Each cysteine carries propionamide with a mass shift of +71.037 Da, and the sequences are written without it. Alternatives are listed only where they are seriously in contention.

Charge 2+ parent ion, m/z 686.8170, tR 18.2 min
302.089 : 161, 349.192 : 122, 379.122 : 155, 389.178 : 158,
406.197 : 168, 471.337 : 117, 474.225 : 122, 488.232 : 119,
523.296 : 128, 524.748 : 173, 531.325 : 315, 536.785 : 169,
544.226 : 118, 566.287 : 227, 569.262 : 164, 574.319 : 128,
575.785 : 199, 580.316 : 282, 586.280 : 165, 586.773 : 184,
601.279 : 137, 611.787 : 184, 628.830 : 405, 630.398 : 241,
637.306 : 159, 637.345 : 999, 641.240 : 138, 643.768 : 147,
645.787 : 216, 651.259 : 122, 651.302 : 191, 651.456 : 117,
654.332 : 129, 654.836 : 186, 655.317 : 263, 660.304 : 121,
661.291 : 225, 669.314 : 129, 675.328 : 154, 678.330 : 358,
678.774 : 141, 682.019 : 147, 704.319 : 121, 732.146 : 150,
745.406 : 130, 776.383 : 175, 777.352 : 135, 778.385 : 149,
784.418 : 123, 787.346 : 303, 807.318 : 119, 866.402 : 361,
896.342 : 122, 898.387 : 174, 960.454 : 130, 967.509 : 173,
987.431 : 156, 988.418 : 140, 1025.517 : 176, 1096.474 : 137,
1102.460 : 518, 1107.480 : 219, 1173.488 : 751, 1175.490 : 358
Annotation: {"349.192": "y(3) +AMK", "787.346": "y(6) +CYT", "987.431": "y(8) +AE", "1102.460": "y(9) +D", "1173.488": "y(10) +A", "651.302": "y(11)^2+ +K", "586.280": "b(6)", "898.387": "y(7)-H2O", "569.262": "b(6)-NH3"}
Leading candidate: AKADAECYTAMK
Match probability: 99%
Other contenders: none close
Modified residues: only the fixed ones
Elemental formula: C57H93N15O20S2
Bonds covered: 6 of 11
From protein: Erlin-2 (ERLIN2, O94905)
Residues: 256-267
Species: Homo sapiens
Residues whose order the peaks leave open: A5-E6, C7-T9, A10-K12

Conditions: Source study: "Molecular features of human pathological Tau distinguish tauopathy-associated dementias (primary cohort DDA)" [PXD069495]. Biological source: Homo sapiens. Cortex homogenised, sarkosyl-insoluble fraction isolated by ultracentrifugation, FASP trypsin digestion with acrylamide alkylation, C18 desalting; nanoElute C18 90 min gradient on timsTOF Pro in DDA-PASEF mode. The sample: material: cerebral cortex; clinical group: chronic traumatic encephalopathy; extract: sarkosyl-insoluble fraction. Digestion of the proteins employed trypsin. Instrument | timsTOF Pro.